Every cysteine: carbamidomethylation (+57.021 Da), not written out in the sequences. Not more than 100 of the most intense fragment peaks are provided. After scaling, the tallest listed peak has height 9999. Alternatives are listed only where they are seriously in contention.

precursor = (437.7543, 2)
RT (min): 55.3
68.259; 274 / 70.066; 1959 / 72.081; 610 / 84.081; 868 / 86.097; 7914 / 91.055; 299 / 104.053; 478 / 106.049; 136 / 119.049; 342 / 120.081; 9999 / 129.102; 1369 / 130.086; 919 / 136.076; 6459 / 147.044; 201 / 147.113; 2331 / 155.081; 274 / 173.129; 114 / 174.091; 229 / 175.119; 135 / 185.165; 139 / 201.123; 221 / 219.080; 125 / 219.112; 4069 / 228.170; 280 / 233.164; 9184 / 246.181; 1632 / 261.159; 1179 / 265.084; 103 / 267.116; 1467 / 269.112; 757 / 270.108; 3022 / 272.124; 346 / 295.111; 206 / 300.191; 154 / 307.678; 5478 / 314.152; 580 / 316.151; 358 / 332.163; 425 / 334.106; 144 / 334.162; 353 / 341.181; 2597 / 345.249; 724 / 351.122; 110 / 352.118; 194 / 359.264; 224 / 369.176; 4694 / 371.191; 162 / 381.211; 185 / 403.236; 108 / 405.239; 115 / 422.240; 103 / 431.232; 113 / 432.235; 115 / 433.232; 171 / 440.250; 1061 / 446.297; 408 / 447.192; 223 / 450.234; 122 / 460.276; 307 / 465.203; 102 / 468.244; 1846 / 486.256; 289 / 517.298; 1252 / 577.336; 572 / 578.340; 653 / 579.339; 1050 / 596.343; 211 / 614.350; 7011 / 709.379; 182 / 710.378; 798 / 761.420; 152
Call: LFPGDVVK (confidence 0.99)
Modified residues: none
Chemical formula: C42H67N9O11
Cleavages seen: 7 of 7
Neutral mass: 873.494 Da
Ions assigned:
imm. F: 120.081
a2: 233.164
imm. L/I: 86.097
y6: 614.350
y6++: 307.678
int(PGDV): 369.176
int(PGD): 270.108
y1: 147.113
imm. P: 70.066
int(PGDVV): 468.244
y2: 246.181
y1-H2O: 129.102
y5: 517.298
b2: 261.159
y1-NH3: 130.086
imm. K-NH3: 84.081
y3: 345.249
imm. V: 72.081
int(GDV): 272.124
y4: 460.276
y2-H2O: 228.170
int(PG): 155.081
y6-H2O: 596.343
y7++: 381.211
int(GDVV): 371.191
y7: 761.420

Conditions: The sample was prepared from Segatella baroniae B14. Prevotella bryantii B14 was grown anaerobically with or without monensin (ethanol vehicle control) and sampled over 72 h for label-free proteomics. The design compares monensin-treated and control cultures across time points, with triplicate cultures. Experimental condition: strain: B14; material: cells; medium: M2-B. Proteins were proteolysed with trypsin. MS instrument: Q Exactive HF | fragmentation: HCD.